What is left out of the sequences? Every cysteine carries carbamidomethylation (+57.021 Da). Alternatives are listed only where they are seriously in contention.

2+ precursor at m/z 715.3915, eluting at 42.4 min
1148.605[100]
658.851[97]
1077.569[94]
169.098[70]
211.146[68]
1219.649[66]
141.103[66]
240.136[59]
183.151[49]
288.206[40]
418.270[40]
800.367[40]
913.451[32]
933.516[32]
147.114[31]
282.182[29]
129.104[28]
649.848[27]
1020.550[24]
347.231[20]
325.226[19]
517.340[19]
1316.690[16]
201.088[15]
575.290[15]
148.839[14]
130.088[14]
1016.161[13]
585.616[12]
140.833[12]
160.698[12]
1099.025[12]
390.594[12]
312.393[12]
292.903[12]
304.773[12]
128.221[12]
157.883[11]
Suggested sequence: LPAAGSGDMIVATVK (confidence 0.99)
Formula: C62H108N16O20S; Calculated monoisotopic mass: 1428.7647 Da; Mass error: +2.7 ppm; Bond coverage: 11 of 14; From protein: Large ribosomal subunit protein uL14 (LOC113504069, A0A7E5WNQ1); Position in protein: 52-66; Species: Trichoplusia ni; Precursor neutral mass: 1428.768 Da
Peaks accounted for: 1148.605 (y12), 658.851 (y14^2+), 1077.569 (y11), 169.098 (int PA), 211.146 (b2), 1219.649 (y13), 141.103 (int PA-CO), 240.136 (int PAA), 183.151 (a2), 418.270 (y4), 800.367 (b9), 913.451 (b10), 933.516 (y9), 147.114 (y1), 282.182 (b3), 129.104 (y1-H2O), 649.848 (y14-H2O^2+), 1020.550 (y10), 347.231 (y3), 517.340 (y5), 1316.690 (y14), 130.088 (y1-NH3)

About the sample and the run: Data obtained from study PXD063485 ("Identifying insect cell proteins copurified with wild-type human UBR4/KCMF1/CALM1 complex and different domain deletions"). The sample was sourced from Trichoplusia ni. Sample details: strain: High Five cells; material: purified recombinant human UBR4/KCMF1/CALM1 complex with copurified insect proteins; extract: HisTrap affinity and size-exclusion purification. Protease used: trypsin. Recorded with HCD fragmentation (instrument: Orbitrap Exploris 480).